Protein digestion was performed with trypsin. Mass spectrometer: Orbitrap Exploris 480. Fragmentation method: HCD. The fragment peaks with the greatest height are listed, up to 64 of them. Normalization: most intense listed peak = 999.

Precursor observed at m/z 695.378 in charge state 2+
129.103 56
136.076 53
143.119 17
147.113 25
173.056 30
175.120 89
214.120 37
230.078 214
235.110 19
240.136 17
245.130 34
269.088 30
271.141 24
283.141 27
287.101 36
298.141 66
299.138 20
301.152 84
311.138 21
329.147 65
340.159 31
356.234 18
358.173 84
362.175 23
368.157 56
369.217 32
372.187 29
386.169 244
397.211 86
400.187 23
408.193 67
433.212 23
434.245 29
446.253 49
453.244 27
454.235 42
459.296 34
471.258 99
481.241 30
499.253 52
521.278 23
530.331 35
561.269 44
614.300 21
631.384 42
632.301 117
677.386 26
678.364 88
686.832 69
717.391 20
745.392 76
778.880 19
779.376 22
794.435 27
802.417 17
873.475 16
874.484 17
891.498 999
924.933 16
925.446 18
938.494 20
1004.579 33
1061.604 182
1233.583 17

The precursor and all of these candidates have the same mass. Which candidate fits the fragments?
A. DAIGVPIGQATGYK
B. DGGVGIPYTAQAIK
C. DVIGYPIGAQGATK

B

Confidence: 0.99
Matched peaks: 129.10 [y1-H2O]; 136.08 [imm. Y]; 147.11 [y1]; 173.06 [b2]; 214.12 [int GGV]; 230.08 [b3]; 271.14 [int AQA]; 301.15 [a4]; 311.14 [b4-H2O]; 329.15 [b4]; 358.17 [a5]; 362.18 [int PYT]; 368.16 [b5-H2O]; 372.19 [int TAQA]; 386.17 [b5]; 433.21 [int PYTA]; 446.25 [y8²⁺]; 459.30 [y4]; 471.26 [a6]; 481.24 [b6-H2O]; 499.25 [b6]; 530.33 [y5]; 561.27 [int PYTAQ]; 631.38 [y6]; 891.50 [y8]; 1004.58 [y9]; 1061.60 [y10]